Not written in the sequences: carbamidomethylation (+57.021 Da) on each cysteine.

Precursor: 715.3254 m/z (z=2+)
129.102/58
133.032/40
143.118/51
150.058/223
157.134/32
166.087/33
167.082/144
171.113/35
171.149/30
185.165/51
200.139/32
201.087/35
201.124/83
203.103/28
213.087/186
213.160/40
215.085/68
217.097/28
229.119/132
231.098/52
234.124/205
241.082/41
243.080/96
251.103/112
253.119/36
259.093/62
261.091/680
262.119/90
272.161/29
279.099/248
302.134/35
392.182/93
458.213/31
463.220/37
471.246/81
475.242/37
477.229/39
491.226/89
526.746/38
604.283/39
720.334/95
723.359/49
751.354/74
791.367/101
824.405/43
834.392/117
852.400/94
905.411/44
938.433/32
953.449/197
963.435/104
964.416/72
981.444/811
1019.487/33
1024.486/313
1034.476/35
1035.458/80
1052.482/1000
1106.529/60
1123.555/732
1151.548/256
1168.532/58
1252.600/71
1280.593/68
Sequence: NFGREFTEAVEM
Assignment confidence: 0.99
Mods: none; Monoisotopic mass: 1428.6344 Da; Error: +1.3 ppm; Explained intensity: 81%; Bond coverage: 9 of 11; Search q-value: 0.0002; Protein: Mitochondrial prohibitin complex protein 1 (phb-1, Q9BKU4); Location: 177-188; Protein's organism: Caenorhabditis elegans; Neutral mass: 1428.636 Da
Peak assignments: 150.058 [y1] | 279.099 [y2] | 1168.532 [y10] | 262.119 [b2] | 475.242 [b4] | 604.283 [b5] | 751.354 [b6] | 852.400 [b7] | 981.444 [b8] | 491.226 [b8^2] | 1052.482 [b9] | 526.746 [b9^2] | 1151.548 [b10] | 1280.593 [b11] | 261.091 [y2-H2O] | 458.213 [b4-NH3] | 834.392 [b7-H2O] | 963.435 [b8-H2O] | 964.416 [b8-NH3] | 1034.476 [b9-H2O] | 1035.458 [b9-NH3] | 234.124 [a2] | 723.359 [a6] | 824.405 [a7] | 953.449 [a8] | 1024.486 [a9] | 1123.555 [a10] | 1252.600 [a11] | 143.118 [internal AV-CO] | 171.113 [internal AV] | 201.087 [internal EA] | 201.124 [internal VE-CO] | 203.103 [internal TE-CO] | 213.087 [internal TE-H2O] | 229.119 [internal VE] | 231.098 [internal TE] | 302.134 [internal TEA]

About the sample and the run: The analysed material came from Caenorhabditis elegans. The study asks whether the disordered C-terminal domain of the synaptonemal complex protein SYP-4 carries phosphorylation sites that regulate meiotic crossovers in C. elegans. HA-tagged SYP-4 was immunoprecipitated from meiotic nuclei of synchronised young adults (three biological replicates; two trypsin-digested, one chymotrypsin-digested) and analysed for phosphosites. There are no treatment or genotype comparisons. Recorded for this sample: strain: syp-4::ha(ie29); gfp::cosa-1(meIs8); genotype: HA-tagged SYP-4, GFP-tagged COSA-1; material: meiotic nuclei from germline; time: young adult (48 hours after L1); medium: peptone-enriched nematode growth medium with E. coli OP50; treatment: bait: anti-HA antibody (SYP-4::HA); extract: anti-HA immunoprecipitation, in-gel digestion. Proteolytic enzyme: chymotrypsin.